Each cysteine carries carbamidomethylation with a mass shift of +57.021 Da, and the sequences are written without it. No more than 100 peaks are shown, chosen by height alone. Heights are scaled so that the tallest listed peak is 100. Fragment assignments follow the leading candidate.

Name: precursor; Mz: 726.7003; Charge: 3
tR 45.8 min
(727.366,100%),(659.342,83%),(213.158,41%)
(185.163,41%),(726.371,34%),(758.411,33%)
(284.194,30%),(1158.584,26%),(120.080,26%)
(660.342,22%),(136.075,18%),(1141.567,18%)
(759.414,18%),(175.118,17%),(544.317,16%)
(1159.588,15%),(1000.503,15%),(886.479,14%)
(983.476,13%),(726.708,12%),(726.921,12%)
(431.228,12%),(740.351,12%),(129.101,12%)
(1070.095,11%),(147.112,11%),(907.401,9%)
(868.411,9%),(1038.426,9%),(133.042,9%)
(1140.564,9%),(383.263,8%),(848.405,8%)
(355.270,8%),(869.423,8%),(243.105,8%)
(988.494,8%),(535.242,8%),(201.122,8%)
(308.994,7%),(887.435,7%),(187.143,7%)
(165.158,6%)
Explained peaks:
Imm-F	120.080
Imm-C(cam)	133.042
y1	175.118
a2	185.163
b2	213.158
int NQ	243.105
b3	284.194
a4	355.270
b4	383.263
y4	431.228
y5	544.317
y6	659.342
y6 13C	660.342
y7	758.411
y7 13C	759.414
y8	886.479
b8	907.401
y18(2+)	983.476
y9	1000.503
y11-H2O	1140.564
y11-NH3	1141.567
y11	1158.584
y11 13C	1159.588
Peptide: LVAVGCFCIGTNQVDLNAAR - 99%
Calculated mass: 2177.0721 Da | Intensity explained: 61% | Precursor neutral mass: 2177.079 Da | Stretches of unproven order: L1-V2, G5-C8, G10-T11, N17-A19

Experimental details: enzyme=trypsin. Instrument used: Orbitrap Exploris 480. Fragmentation used: HCD.